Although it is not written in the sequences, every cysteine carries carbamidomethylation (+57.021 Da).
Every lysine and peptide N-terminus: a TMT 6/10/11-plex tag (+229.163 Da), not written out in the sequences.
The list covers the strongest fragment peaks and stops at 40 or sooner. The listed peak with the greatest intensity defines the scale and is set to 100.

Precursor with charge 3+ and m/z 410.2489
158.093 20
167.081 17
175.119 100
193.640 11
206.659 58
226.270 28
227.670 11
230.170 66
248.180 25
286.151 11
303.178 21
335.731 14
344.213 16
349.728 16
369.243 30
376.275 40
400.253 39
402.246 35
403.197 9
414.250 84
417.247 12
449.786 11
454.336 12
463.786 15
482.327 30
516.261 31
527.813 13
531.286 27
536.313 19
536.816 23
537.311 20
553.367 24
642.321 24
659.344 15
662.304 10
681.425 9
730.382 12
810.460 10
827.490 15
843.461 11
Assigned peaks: y1 +R = 175.12 | y2 +Q = 303.18 | y3 +V = 402.25 | y4 +E = 531.29 | y5 +Q = 659.34 | y6 +A = 730.38 | y7 +I = 843.46 | b1++ +R = 193.64 | b4++ +IAQ = 349.73 | b5 +E = 827.49 | b5++ = 414.25 | b6++ +V = 463.79 | b7++ +Q = 527.81 | y1-NH3 = 158.09 | y2-NH3 = 286.15 | y5-NH3 = 642.32 | b2-NH3 = 482.33 | b3-NH3 = 553.37 | b4-NH3 = 681.43 | b5-NH3 = 810.46 | intact tag = 230.17
Candidate: RIAQEVQR
Match confidence: 99%
Lower-ranked matches: none
Elemental formula: C49[13C]4H94N17[15N]O15
Calculated monoisotopic mass: 1227.7251 Da
Precursor error: -0.2 ppm
Matched intensity: 57%
Bond coverage: 7 of 7
Source protein: Negative elongation factor C/D (NELFCD, Q8IXH7)
Protein positions: 260-267
Protein's organism: Homo sapiens

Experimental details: The biological source of the sample is Homo sapiens. Conditions of this sample: strain: SaOS-2; material: osteosarcoma cells; tmt mix: MST4 overexpression and empty vector control, three replicates each. Digestion: trypsin. Acquisition: HCD on Orbitrap Fusion.